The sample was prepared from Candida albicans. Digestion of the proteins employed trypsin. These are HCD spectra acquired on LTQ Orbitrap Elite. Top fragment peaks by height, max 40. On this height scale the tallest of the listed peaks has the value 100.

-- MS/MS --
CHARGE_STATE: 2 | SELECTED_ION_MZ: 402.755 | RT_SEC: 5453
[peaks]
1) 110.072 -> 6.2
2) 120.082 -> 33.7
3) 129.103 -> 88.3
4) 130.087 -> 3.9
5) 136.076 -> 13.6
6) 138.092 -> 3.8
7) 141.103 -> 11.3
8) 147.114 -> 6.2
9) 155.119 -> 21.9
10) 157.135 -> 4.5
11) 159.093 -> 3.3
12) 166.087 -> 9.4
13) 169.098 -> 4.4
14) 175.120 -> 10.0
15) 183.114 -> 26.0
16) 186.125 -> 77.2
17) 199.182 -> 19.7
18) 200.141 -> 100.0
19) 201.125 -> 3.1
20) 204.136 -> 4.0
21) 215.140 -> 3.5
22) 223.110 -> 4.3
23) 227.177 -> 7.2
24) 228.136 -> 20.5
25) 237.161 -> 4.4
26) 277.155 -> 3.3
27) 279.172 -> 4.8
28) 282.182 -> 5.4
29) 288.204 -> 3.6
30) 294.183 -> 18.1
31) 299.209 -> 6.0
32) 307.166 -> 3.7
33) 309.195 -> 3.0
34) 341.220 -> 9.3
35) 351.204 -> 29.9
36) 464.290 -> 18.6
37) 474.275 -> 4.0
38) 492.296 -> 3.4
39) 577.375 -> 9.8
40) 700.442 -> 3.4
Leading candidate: NLLIGKF (confidence 0.99)
Modified residues: none
Molecular formula: C39H65N9O9
Calculated monoisotopic mass: 803.4905 Da
Source protein: C-8 sterol isomerase ERG2 (ERG2, A0A1D8PCB9)
Residues: 211-217
Neutral mass: 803.495 Da
Order taken from the database: N1-L2
Identified fragments:
Imm-F 120.082
y1 166.087
internal-GK 186.125
internal-LL-CO 199.182
a2 200.141
internal-LL 227.177
b2 228.136
y2-NH3 277.155
y2 294.183
internal-IGK 299.209
b3 341.220
y3 351.204
y4 464.290
y5 577.375